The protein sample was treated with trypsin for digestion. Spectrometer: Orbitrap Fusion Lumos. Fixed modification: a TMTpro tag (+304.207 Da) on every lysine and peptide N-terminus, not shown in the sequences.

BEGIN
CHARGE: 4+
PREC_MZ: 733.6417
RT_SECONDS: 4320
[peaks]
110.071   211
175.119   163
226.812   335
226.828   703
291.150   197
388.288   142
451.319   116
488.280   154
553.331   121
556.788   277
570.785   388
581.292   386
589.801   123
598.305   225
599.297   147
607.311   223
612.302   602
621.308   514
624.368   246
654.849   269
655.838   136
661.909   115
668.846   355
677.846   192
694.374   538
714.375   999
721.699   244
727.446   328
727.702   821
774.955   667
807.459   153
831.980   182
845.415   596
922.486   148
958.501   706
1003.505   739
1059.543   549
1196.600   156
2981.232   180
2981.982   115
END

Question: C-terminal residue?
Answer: Arginine [R].

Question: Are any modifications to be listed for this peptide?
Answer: Reportable modification: yes; oxidation on M2 and oxidation on M7.

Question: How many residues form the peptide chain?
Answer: Peptide length = 19 residues.

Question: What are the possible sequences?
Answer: EM(ox)LLDAM(ox)ENPEKYPQLTIR
Match probability: 0.99

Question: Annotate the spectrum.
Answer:
ion	m/z
y1 +R	175.12
y6	727.45
y8++ +KY	661.91
y10++ +PE	774.96
y11++ +N	831.98
b2 +EM(ox)	581.29
b3 +L	694.37
b4 +L	807.46
b5 +D	922.49

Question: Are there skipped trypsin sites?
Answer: 1 found, after K12.

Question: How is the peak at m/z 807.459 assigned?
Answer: The peak at m/z 807.459 belongs to b4, i.e. the first 4 residues (EMLL), charge 1+.